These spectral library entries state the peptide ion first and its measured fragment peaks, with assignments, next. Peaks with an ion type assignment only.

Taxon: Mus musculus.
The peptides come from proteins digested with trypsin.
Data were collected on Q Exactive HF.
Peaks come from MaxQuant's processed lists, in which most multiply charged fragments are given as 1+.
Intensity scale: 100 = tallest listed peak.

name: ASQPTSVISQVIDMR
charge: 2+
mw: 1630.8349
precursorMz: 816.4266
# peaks
141.066 (4)(b2-H2O)  171.113 (5)(int PT-CO)  175.119 (5)(y1)  199.108 (3)(int PT)  268.129 (4)(int PTS-H2O)  269.125 (6)(b3-H2O)  286.139 (2)(int PTS)  287.135 (4)(b3)  306.159 (24)(y2)  385.208 (6)(int PTSV)
421.185 (7)(y3)  498.292 (2)(int PTSVI)  534.270 (4)(y4)  633.339 (3)(y5)  664.852 (3)(y12-NH3^2+)  761.403 (5)(y6)  848.429 (38)(y7)  961.514 (42)(y8)  1060.581 (17)(y9)  1147.612 (20)(y10)
1248.666 (9)(y11)  1327.700 (2)(y12-H2O)  1345.714 (100)(y12)  1455.760 (16)(y13-H2O)
How sure: very strong, 99%

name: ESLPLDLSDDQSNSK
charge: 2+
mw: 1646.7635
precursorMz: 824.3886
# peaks
147.113 (1)(y1)  183.149 (10)(int LP-CO)  199.072 (9)(b2-H2O)  211.144 (6)(int LP)  217.082 (5)(b2)  229.118 (1)(int LD)  312.156 (4)(b3-H2O)  326.171 (18)(int PLD)  411.260 (1)(int SLPL)  435.221 (3)(y4)
439.255 (3)(int LPLD)  546.254 (2)(y5-NH3)  563.279 (2)(y5)  651.302 (2)(y12-NH3^2+)  793.334 (2)(y7)  880.366 (21)(y8)  993.448 (14)(y9)  1108.476 (25)(y10)  1221.562 (10)(y11)  1318.614 (100)(y12)
1431.697 (8)(y13)
How sure: very strong, 99%

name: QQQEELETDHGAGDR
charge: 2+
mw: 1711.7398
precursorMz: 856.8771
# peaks
175.119 (21)(y1)  239.114 (11)(b2-H2O)  240.098 (45)(b2-NH3)  257.124 (11)(b2)  347.168 (10)(y3)  368.156 (44)(b3-NH3)  387.151 (8)(int QEE)  418.204 (12)(y4)  475.226 (57)(y5)  497.200 (21)(b4-NH3)
612.286 (100)(y6)  626.239 (24)(b5-NH3)  720.312 (9)(y13-NH3^2+)  828.359 (52)(y8)  957.400 (48)(y9)  1070.487 (71)(y10)  1083.460 (9)(b9-H2O)  1199.535 (19)(y11)  1328.571 (8)(y12)  1456.631 (32)(y13)
1712.745 (81)(parent)
How sure: very strong, 99%